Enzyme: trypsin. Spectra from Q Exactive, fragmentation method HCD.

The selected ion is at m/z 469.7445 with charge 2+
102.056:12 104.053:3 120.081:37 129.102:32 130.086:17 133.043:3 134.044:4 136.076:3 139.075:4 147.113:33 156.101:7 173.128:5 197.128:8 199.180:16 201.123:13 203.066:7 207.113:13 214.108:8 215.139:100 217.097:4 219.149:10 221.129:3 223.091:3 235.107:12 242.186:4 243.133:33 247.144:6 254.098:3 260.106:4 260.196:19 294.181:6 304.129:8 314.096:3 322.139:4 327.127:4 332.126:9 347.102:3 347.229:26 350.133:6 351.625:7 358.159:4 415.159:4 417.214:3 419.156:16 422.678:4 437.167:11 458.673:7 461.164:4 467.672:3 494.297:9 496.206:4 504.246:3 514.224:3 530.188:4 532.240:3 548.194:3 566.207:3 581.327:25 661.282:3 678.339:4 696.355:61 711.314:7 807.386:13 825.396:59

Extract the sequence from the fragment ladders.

From precursor m/z 469.7445 and charge 2+, the neutral mass comes to 937.474 Da.

Start at 19.018 (water plus a proton) and follow the y series from the C-terminus:
y1 147.113: +128.095 = K
y2 260.196: +113.083 = L/I
y3 347.229: +87.033 = S
y4 494.297: +147.068 = F
y5 581.327: +87.030 = S
y6 696.355: +115.028 = D
y7 825.396: +129.041 = E
Gap from the last y ion to MH+: 113.09 = L/I

Stepping through the b ions from the N-terminus, beginning from a proton (1.007):
b2 243.133: +242.126 = a gap, perhaps E + L/I, or K + N
b3 358.159: +115.026 = D

The matched peptide is IEDSFSLK, calculated mass 937.476 Da. Note that the steps do not separate L from I.

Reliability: near certain, 99%
Fragment ions: 147.113 = y1 | 260.196 = y2 | 347.229 = y3 | 494.297 = y4 | 581.327 = y5 | 696.355 = y6 | 825.396 = y7 | 243.133 = b2 | 358.159 = b3 | 129.102 = y1-H2O | 130.086 = y1-NH3 | 242.186 = y2-H2O | 678.339 = y6-H2O | 807.386 = y7-H2O | 661.282 = b6-H2O | 215.139 = a2 | 173.128 = int(SL-CO) | 201.123 = int(SL) | 203.066 = int(DS) | 207.113 = int(SF-CO) | 217.097 = int(SF-H2O) | 235.107 = int(SF) | 304.129 = int(SFS-H2O) | 322.139 = int(SFS) | 332.126 = int(DSF-H2O) | 350.133 = int(DSF) | 437.167 = int(DSFS) | 102.056 = imm. E | 120.081 = imm. F